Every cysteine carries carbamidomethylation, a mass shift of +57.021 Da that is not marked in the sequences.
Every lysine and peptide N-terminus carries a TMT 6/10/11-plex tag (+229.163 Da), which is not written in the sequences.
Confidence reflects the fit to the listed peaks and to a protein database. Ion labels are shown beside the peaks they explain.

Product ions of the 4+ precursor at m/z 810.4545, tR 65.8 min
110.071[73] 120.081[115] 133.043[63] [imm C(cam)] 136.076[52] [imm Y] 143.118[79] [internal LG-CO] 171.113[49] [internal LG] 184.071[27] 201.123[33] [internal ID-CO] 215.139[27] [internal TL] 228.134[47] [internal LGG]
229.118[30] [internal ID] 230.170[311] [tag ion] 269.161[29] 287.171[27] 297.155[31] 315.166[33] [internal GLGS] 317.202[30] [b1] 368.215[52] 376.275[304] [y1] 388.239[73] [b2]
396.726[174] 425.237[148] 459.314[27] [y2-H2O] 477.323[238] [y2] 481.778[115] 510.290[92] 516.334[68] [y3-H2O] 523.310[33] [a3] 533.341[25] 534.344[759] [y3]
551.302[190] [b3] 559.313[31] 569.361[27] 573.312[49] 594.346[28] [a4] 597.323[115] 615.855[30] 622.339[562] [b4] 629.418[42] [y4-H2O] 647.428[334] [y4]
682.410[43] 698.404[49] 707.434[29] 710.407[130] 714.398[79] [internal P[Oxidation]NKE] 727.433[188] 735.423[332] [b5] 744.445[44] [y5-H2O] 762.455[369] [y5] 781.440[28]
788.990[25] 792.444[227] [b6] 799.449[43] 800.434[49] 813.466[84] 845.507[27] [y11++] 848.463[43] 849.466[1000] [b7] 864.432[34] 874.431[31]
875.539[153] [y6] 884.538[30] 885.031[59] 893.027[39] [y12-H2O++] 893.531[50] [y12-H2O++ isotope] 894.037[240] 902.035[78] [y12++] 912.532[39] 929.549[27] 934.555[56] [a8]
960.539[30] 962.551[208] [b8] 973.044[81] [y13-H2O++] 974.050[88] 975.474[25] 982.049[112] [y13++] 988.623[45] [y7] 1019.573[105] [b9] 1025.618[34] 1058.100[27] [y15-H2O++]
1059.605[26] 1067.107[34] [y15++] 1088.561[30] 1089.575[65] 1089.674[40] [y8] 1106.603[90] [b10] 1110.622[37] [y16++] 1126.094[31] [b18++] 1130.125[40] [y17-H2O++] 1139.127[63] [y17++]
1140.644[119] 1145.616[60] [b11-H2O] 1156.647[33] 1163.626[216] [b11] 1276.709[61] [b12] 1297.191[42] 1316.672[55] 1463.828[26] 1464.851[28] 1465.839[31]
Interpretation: SAYALGGLGSGICP[Oxidation]NKETLIDLGTK [90%]
PTMs: oxidation on P14
Elemental formula: C134[13C]12H243N32[15N]3O44S
Calculated mass: 3237.7888 Da
Precursor error: +0.0 ppm
Backbone bonds with an ion: 22 of 24
Species: Mus musculus
Neutral mass: 3237.789 Da

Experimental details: This one is from Mus musculus. Experimental condition: strain: C57BL/6N; sex: male and female mixed in TMT set. The protein sample was treated with trypsin for digestion. Acquired on Orbitrap Exploris 240 with HCD.